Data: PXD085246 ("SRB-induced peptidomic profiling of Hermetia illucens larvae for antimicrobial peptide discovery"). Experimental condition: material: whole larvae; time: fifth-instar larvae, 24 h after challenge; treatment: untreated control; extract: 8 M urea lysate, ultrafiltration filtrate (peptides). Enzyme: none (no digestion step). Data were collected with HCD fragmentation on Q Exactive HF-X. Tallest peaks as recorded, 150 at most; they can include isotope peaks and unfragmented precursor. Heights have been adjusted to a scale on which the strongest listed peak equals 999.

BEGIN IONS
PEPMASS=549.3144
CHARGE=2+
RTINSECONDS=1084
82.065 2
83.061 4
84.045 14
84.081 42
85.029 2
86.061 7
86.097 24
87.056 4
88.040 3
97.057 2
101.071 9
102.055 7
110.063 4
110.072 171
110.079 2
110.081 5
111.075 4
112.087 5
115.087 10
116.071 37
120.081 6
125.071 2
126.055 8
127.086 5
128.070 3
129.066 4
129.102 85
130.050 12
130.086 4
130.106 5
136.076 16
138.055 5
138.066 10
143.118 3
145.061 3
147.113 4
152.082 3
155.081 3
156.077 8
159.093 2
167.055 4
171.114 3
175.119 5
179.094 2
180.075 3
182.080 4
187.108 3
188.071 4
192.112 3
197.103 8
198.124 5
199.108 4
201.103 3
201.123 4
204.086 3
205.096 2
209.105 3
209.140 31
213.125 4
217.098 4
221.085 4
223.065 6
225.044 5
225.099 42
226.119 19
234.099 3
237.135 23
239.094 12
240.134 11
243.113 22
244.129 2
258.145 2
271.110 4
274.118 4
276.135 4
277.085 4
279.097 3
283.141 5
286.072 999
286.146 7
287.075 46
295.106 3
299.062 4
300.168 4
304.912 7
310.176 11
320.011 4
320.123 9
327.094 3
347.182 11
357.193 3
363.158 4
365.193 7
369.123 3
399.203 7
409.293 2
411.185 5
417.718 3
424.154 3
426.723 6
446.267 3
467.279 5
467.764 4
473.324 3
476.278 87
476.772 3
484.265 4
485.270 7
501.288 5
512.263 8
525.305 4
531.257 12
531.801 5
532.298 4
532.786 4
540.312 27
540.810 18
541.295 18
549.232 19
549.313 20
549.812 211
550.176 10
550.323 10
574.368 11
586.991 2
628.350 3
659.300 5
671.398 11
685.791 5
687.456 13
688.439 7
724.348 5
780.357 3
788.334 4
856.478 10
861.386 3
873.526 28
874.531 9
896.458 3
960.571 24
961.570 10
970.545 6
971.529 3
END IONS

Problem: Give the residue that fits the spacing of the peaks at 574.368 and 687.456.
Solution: Observed difference: 113.088. Matching residue: leucine or isoleucine (L/I). Residue mass: 113.084.

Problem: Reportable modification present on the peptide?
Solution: No, none to report.

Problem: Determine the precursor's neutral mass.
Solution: Take the m/z, subtract 1.00728, multiply what remains by 2, and you get 1096.614 Da.

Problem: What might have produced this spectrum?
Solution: {"HSWITARVK": "99%"}

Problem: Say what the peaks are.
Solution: 110.07: H immonium; 129.10: y1-H2O; 225.10: b2; 84.08: K-NH3 immonium; 873.53: y7; 540.31: prec-H2O²⁺; 86.10: L/I immonium; 960.57: y8; 549.31: prec²⁺; 540.81: prec-H2O²⁺+i; 687.46: y6; 574.37: y5; 961.57: y8+i; 874.53: y7+i; 197.10: a2; 426.72: b7²⁺; 411.19: b3; 112.09: R-NH3 immonium; 130.11: y1-H2O+i; 111.08: H immonium+i; 130.09: y1-NH3; 147.11: y1; 417.72: b7-H2O²⁺; 473.32: y4; 159.09: W immonium

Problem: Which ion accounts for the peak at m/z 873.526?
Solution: The annotation at m/z 873.526 is y7, which stands for the last 7 residues (WITARVK), charge 1+.

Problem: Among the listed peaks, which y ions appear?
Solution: y1, y4, y5, y6, y7 and y8.

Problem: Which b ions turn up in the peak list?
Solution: b2, b3 and b7.